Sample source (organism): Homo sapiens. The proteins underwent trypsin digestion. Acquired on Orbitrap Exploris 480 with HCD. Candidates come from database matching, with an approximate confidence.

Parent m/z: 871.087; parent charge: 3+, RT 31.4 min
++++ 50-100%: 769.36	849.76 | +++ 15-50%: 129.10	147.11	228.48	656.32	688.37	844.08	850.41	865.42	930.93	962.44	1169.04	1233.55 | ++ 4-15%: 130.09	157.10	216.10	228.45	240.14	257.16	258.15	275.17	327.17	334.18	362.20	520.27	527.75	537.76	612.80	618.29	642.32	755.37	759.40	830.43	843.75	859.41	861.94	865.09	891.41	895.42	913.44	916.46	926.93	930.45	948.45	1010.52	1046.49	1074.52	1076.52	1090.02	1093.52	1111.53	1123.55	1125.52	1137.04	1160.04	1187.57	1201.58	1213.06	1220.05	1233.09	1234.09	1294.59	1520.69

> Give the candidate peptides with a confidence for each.
1) RARGPEEEEIGSPEPM[Oxidation]AAPASASQK (prob. 0.99)

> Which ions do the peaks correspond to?
147.11,y(1)
275.17,y(2)
362.20,y(3)
520.27,y(5)
688.37,y(7)
759.40,y(8)
830.43,y(9)
1074.52,y(11)
537.76,y(11)²⁺
334.18,b(6)²⁺
527.75,b(9)²⁺
612.80,b(11)²⁺
656.32,b(12)²⁺
769.36,b(14)²⁺
891.41,b(16)²⁺
926.93,b(17)²⁺
962.44,b(18)²⁺
1046.49,b(20)²⁺
1090.02,b(21)²⁺
1125.52,b(22)²⁺
1169.04,b(23)²⁺
1233.09,b(24)²⁺
129.10,y(1)-H2O
130.09,y(1)-NH3
257.16,y(2)-H2O
258.15,y(2)-NH3
1010.52,y(11)-CH4SO
1294.59,b(12)-NH3
1520.69,b(14)-NH3
1160.04,b(23)-H2O²⁺
849.76,parent-CH4SO³⁺
865.09,parent-H2O³⁺
865.42,parent-NH3³⁺
216.10,SQ internal
240.14,AAP internal
327.17,APAS internal

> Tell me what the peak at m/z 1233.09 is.
Ion b(24)²⁺ is the peak at m/z 1233.09: the first 24 residues (RARGPEEEEIGSPEPMAAPASASQ), charge 2+.